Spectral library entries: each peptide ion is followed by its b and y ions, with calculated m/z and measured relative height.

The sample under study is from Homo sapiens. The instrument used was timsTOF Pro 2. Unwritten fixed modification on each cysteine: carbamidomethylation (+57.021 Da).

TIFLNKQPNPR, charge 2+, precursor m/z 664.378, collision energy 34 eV
	272.172 83% (y2)
	362.207 31% (b3)
	483.267 62% (y4)
	589.334 70% (b5)
	611.326 54% (y5)
	717.429 35% (b6)
	739.421 49% (y6)
	845.488 14% (b7)
	853.464 100% (y7)
	966.548 37% (y8)
	1113.616 46% (y9)

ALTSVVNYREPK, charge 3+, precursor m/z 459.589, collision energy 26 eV
	244.166 15% (y2)
	373.208 36% (y3)
	453.246 18% (y7++)
	502.780 28% (y8++)
	529.309 20% (y4)
	546.296 57% (y9++)
	571.345 20% (b6)
	596.820 100% (y10++)
	653.362 24% (y11++)
	692.373 16% (y5)
	806.416 21% (y6)
	848.451 12% (b8)
	905.484 45% (y7)
	1004.552 17% (y8)

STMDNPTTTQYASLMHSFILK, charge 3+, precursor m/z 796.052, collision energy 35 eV
	260.197 7% (y2)
	320.127 9% (b3)
	373.281 10% (y3)
	435.154 35% (b4)
	520.349 4% (y4)
	538.302 12% (y9++)
	549.197 35% (b5)
	573.821 10% (y10++)
	607.381 12% (y5)
	646.250 10% (b6)
	655.352 16% (y11++)
	719.382 19% (y12++)
	744.440 18% (y6)
	747.298 12% (b7)
	769.905 15% (y13++)
	820.429 27% (y14++)
	848.345 2% (b8)
	870.953 15% (y15++)
	875.481 11% (y7)
	919.479 100% (y16++)
	976.501 21% (y17++)
	988.565 1% (y8)
	1034.014 38% (y18++)
	1063.980 12% (b19++)
	1075.597 27% (y9)
	1077.452 6% (b10)
	1099.535 8% (y19++)
	1120.522 1% (b20++)
	1146.634 7% (y10)
	1150.058 5% (y20++)
	1309.697 4% (y11)
	1437.756 2% (y12)
	1538.804 5% (y13)

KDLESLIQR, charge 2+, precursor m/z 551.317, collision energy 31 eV
	244.129 14% (b2)
	357.213 14% (b3)
	416.262 9% (y3)
	486.256 15% (b4)
	529.346 10% (y4)
	686.372 14% (b6)
	745.420 100% (y6)
	858.504 22% (y7)
	927.515 9% (b8)

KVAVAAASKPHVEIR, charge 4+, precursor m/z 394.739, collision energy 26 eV
	288.203 18% (y2)
	299.208 16% (b3)
	327.190 28% (y5++)
	375.716 46% (y6++)
	398.276 17% (b4)
	417.246 15% (y3)
	439.764 2% (y7++)
	469.313 33% (b5)
	483.280 11% (y8++)
	516.314 29% (y4)
	518.799 34% (y9++)
	540.350 11% (b6)
	554.317 49% (y10++)
	589.836 51% (y11++)
	611.388 9% (b7)
	639.370 16% (y12++)
	644.872 15% (b13++)
	653.373 24% (y5)
	750.426 100% (y6)
	878.521 15% (y7)
	965.553 23% (y8)
	1036.590 5% (y9)
	1107.627 3% (y10)

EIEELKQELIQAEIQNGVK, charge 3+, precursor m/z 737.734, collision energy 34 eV
	243.134 21% (b2)
	303.203 47% (y3)
	372.177 26% (b3)
	493.767 88% (y9++)
	500.253 24% (b8++)
	501.219 44% (b4)
	545.304 55% (y5)
	556.795 80% (b9++)
	613.337 35% (b10++)
	614.303 32% (b5)
	658.388 10% (y6)
	677.367 45% (b11++)
	712.885 100% (b12++)
	787.431 32% (y7)
	799.449 46% (y14++)
	833.949 50% (b14++)
	858.468 79% (y8)
	870.457 11% (b7)
	920.512 40% (y16++)
	983.510 21% (b17++)
	985.034 37% (y17++)
	986.527 52% (y9)
	999.499 68% (b8)
	1099.611 41% (y10)
	1112.583 58% (b9)
	1225.667 26% (b10)

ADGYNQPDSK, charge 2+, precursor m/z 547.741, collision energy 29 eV
	244.093 28% (b3)
	349.172 6% (y3)
	446.225 96% (y4)
	521.199 25% (b5)
	574.283 56% (y5)
	649.258 25% (b6)
	688.326 100% (y6)
	746.310 23% (b7)
	851.389 26% (y7)
	908.411 45% (y8)
	948.369 22% (b9)
	1023.438 33% (y9)

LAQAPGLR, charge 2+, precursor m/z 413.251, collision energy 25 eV
	288.203 66% (y2)
	313.187 48% (b3)
	345.224 41% (y3)
	442.277 66% (y4)
	513.314 76% (y5)
	538.298 82% (b6)
	641.373 68% (y6)
	651.382 33% (b7)
	712.410 100% (y7)

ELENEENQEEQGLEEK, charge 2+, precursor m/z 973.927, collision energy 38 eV
	276.155 46% (y2)
	372.177 36% (b3)
	405.198 75% (y3)
	486.219 48% (b4)
	518.282 18% (y4)
	575.304 100% (y5)
	615.262 40% (b5)
	703.362 59% (y6)
	744.305 56% (b6)
	832.405 47% (y7)
	858.348 28% (b7)
	961.447 9% (y8)
	986.406 51% (b8)
	1089.506 55% (y9)
	1115.449 22% (b9)
	1203.549 36% (y10)
	1244.491 55% (b10)
	1332.591 34% (y11)
	1372.550 40% (b11)
	1542.655 9% (b13)

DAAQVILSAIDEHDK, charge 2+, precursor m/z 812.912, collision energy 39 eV
	258.108 84% (b3)
	262.140 11% (y2)
	386.167 100% (b4)
	399.199 48% (y3)
	485.235 70% (b5)
	528.241 50% (y4)
	598.320 90% (b6)
	643.268 54% (y5)
	711.404 66% (b7)
	756.352 50% (y6)
	798.436 26% (b8)
	827.389 57% (y7)
	914.421 63% (y8)
	982.557 22% (b10)
	1027.505 46% (y9)
	1140.589 60% (y10)
	1239.658 11% (y11)
	1363.685 37% (b13)
	1478.712 34% (b14)

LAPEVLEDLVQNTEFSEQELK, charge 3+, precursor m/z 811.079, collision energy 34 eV
	260.197 23% (y2)
	389.239 33% (y3)
	411.224 32% (b4)
	510.292 47% (b5)
	517.298 39% (y4)
	555.769 100% (y9++)
	623.376 9% (b6)
	646.341 63% (y5)
	676.820 65% (y11++)
	733.373 77% (y6)
	752.419 55% (b7)
	840.410 67% (y14++)
	867.446 57% (b8)
	880.441 50% (y7)
	904.931 39% (y15++)
	980.530 35% (b9)
	1009.484 20% (y8)
	1011.007 59% (y17++)
	1079.598 20% (b10)
	1110.531 22% (y9)
	1124.055 50% (y19++)
	1207.657 32% (b11)
	1224.574 44% (y10)
	1352.633 25% (y11)

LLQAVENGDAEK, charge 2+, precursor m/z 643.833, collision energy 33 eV
	355.234 94% (b3)
	426.271 12% (b4)
	525.340 44% (b5)
	633.284 97% (y6)
	762.326 79% (y7)
	861.395 12% (y8)
	932.432 100% (y9)
	1060.491 38% (y10)

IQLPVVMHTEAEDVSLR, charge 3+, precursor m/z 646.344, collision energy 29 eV
	242.150 30% (b2)
	288.203 12% (y2)
	355.234 17% (b3)
	452.287 20% (b4)
	474.303 28% (y4)
	578.783 17% (y10++)
	589.330 15% (y5)
	610.329 17% (b11++)
	644.304 18% (y11++)
	650.424 19% (b6)
	674.850 14% (b12++)
	693.838 49% (y12++)
	718.373 18% (y6)
	743.372 3% (y13++)
	789.410 12% (y7)
	791.898 100% (y14++)
	848.440 95% (y15++)
	912.470 25% (y16++)
	918.453 11% (y8)
	918.523 22% (b8)
	1019.500 16% (y9)
	1156.559 3% (y10)
	1287.600 16% (y11)
	1386.668 18% (y12)